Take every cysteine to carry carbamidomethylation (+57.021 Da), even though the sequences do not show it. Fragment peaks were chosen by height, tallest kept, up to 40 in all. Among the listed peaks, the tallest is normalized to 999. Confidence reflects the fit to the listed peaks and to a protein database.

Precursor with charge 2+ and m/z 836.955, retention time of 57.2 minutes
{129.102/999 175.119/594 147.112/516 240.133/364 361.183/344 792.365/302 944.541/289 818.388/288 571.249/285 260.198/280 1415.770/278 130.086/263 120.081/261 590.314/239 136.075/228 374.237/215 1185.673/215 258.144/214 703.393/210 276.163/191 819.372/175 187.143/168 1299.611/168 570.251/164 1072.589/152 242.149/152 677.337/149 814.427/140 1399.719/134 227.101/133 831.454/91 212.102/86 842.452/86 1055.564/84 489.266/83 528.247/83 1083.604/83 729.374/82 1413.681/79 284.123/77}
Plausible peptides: {"KETELQLQLTDNLK": "very high"}
Modified residues: none; Calculated monoisotopic mass: 1671.9043 Da; Share of listed intensity explained: 56%; Backbone bonds with an ion: 11 of 13; From protein: FK506-binding protein 15 (Fkbp15, Q6P9Q6); Measured neutral mass: 1671.895 Da; Order not fixed by the main ion series: K1-E2, T3-E4
Ions assigned:
  129.10 y1-H2O
  147.11 y1
  240.13 b2-H2O
  944.54 y8
  260.20 y2
  1415.77 y12
  130.09 y1-NH3
  590.31 y5
  374.24 y3
  1185.67 y10
  258.14 b2
  703.39 y6
  1072.59 y9
  242.15 internal-LQ
  814.43 y7-NH3
  831.45 y7
  842.45 b7
  1055.56 y9-NH3
  489.27 y4
  1083.60 b9
  729.37 b6

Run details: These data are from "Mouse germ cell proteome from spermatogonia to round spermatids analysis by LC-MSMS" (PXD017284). Sample from Mus musculus. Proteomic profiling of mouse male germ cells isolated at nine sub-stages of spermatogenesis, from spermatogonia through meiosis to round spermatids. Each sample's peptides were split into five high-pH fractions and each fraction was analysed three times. Recorded for this sample: material: male germ cells; fraction: fraction 2. Protease used: trypsin. Instrument used: Q Exactive HF. Fragmentation used: HCD.